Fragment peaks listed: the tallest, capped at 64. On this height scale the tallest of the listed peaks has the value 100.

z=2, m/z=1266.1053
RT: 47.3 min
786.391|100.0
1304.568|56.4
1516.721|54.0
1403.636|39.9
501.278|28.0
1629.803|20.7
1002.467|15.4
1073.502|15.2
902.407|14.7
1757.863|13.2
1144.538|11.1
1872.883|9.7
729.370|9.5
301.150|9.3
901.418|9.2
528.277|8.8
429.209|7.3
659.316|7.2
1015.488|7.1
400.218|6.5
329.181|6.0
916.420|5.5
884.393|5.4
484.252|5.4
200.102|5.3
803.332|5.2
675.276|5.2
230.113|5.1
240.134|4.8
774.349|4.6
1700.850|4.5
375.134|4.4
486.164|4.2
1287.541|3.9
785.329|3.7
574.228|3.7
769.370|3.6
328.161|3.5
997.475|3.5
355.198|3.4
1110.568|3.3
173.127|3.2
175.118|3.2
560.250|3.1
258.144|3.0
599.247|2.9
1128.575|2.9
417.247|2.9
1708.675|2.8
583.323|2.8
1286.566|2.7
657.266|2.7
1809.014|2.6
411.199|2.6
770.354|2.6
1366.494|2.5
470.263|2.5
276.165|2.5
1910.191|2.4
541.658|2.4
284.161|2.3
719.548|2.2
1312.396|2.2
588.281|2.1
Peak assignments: 173.127 a2, 175.118 y1, 200.102 internal AQ, 230.113 internal QT, 240.134 b3-H2O, 258.144 b3, 276.165 y2, 301.150 internal TGAA, 328.161 internal GAAQ, 329.181 b4, 375.134 internal QMD, 400.218 b5, 484.252 y4-NH3, 501.278 y4, 528.277 b6, 659.316 b7, 729.370 y6, 769.370 y7-NH3, 774.349 b8, 786.391 y7, 884.393 b10-H2O, 901.418 y8, 902.407 b10, 997.475 b11-H2O, 1002.467 y9, 1015.488 b11, 1073.502 y10, 1110.568 b12-H2O, 1128.575 b12, 1144.538 y11, 1286.566 y12-H2O, 1287.541 y12-NH3, 1304.568 y12, 1403.636 y13, 1516.721 y14, 1629.803 y15, 1700.850 y16, 1757.863 y17, 1872.883 y18
Best hit: VTGAAQMDGAILVC(cam)AATDGPMPQTR - near certain
Chemical formula: C104H175N31O36S3 | Monoisotopic mass: 2530.1978 Da | Error: -0.7 ppm | Matched intensity: 86% | Bond coverage: 20 of 24 | Protein: Elongation factor Tu (tuf, A0A2G9IHV0) | Protein's organism: Prevotella intermedia | Specificity: one end was not made by the enzyme | Residues whose order the peaks leave open: V1-G3, P20-M21, P22-Q23

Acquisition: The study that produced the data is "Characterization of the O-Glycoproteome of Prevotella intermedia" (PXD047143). The sample was obtained from Prevotella intermedia ATCC 25611 = DSM 20706. Conditions of this sample: strain: ATCC 25611. Proteins were cut into peptides with trypsin. The instrument was Orbitrap Fusion Lumos.